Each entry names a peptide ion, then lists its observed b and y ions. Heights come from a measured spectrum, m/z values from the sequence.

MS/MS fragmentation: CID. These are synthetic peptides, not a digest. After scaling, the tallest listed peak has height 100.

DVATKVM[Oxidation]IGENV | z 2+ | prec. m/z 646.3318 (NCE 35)
215.103|19 "b2";
232.129|23 "y2";
286.140|11 "b3";
361.172|4 "y3";
381.197|1 "b7++";
387.187|24 "b4";
418.193|40 "y4";
453.242|1 "y8++";
466.250|1 "b9++";
503.766|2 "y9++";
515.282|20 "b5";
530.771|18 "b10++";
531.277|66 "y5";
539.284|45 "y10++";
587.792|100 "b11++";
588.818|36 "y11++";
614.351|42 "b6";
678.313|22 "y6";
761.386|65 "b7";
777.381|38 "y7";
874.470|89 "b8";
905.476|24 "y8";
931.492|12 "b9";
1006.524|27 "y9";
1060.534|47 "b10";
1077.561|30 "y10";
1174.577|1 "b11";
1176.629|5 "y11"

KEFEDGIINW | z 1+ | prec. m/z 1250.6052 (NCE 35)
405.213|2 "b3";
432.224|1 "y3";
534.256|9 "b4";
545.308|1 "y4";
602.330|2 "y5";
649.283|52 "b5";
706.304|4 "b6";
717.357|3 "y6";
819.388|58 "b7";
846.399|2 "y7";
932.472|100 "b8";
993.468|6 "y8";
1046.515|63 "b9";
1122.510|2 "y9"

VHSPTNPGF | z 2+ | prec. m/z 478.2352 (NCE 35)
166.086|10 "y1";
211.113|1 "b4++";
223.108|1 "y2";
237.135|3 "b2";
320.160|100 "y3";
324.167|3 "b3";
367.185|5 "b7++";
395.696|55 "b8++";
421.219|1 "b4";
428.701|1 "y8++";
434.203|5 "y4";
522.267|4 "b5";
535.251|1 "y5";
632.304|2 "y6";
636.310|88 "b6";
719.336|2 "y7";
733.363|1 "b7";
790.384|20 "b8";
856.395|1 "y8"